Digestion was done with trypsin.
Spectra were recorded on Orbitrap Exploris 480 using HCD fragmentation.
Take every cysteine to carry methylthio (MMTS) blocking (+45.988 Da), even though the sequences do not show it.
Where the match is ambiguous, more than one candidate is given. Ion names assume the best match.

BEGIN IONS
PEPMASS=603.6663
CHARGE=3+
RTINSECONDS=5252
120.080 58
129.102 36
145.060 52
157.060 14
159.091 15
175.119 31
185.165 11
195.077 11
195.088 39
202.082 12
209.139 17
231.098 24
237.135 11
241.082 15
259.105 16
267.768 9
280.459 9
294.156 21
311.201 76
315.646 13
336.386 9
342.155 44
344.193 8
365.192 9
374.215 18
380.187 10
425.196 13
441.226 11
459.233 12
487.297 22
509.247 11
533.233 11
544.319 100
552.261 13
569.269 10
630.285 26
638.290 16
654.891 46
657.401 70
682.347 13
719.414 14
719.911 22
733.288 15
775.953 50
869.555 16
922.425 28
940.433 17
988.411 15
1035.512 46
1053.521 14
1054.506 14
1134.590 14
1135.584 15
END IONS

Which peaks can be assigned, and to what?
175.119 is y1, 374.215 is y3, 487.297 is y4, 544.319 is y5, 657.401 is y6, 869.555 is y8, 654.891 is y12²⁺, 719.414 is y13²⁺, 775.953 is y14²⁺, 940.433 is b8, 1053.521 is b9, 241.082 is b2-H2O, 922.425 is b8-H2O, 1035.512 is b9-H2O, 231.098 is a2, 719.911 is y13²⁺ isotope

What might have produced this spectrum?
EELEARPDLVLGLAQR, probability 0.99

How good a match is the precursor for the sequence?
We calculate m/z 603.6670, so the error is -1.2 ppm.

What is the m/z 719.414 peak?
The ion observed at m/z 719.414 is y13²⁺. It represents the last 13 residues (EARPDLVLGLAQR), charge 2+.

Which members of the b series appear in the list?
b8 and b9.